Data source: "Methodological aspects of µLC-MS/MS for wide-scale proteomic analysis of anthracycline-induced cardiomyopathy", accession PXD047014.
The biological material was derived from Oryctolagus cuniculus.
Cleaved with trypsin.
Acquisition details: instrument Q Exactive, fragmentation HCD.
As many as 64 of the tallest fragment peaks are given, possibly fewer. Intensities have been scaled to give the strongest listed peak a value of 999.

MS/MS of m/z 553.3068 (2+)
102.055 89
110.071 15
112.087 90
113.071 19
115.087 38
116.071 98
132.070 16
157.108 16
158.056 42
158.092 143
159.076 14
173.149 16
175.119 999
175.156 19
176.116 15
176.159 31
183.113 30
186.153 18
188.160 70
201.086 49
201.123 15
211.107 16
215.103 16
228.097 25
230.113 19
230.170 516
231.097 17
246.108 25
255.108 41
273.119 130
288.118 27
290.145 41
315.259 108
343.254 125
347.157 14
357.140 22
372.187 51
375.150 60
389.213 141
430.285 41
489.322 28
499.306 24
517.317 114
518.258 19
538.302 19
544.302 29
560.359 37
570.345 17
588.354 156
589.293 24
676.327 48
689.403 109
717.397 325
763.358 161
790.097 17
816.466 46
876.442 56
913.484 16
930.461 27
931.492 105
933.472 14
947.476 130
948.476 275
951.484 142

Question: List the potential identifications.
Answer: [+229.1629]-LSSAEVDR 99%

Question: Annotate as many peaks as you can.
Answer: [(102.055, "imm E"), (112.087, "imm R-NH3"), (157.108, "y1-H2O"), (158.092, "y1-NH3"), (159.076, "internal-SA"), (175.119, "y1"), (201.086, "internal-AE"), (215.103, "internal-VD"), (228.097, "internal-SSA-H2O"), (230.170, "cleaved tag"), (246.108, "internal-SSA"), (273.119, "y2-NH3"), (288.118, "internal-SAE"), (290.145, "y2"), (315.259, "a1"), (343.254, "b1"), (372.187, "y3-NH3"), (375.150, "internal-SSAE"), (389.213, "y3"), (430.285, "b2"), (489.322, "a3"), (499.306, "b3-H2O"), (517.317, "b3"), (518.258, "y4"), (544.302, "precursor-H2O^2+"), (560.359, "a4"), (570.345, "b4-H2O"), (588.354, "b4"), (589.293, "y5"), (676.327, "y6"), (689.403, "a5"), (717.397, "b5"), (763.358, "y7"), (816.466, "b6"), (913.484, "b7-H2O"), (931.492, "b7")]

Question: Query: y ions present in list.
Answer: y1, y2, y3, y4, y5, y6 and y7.

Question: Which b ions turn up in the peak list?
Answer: b1, b2, b3, b4, b5, b6 and b7.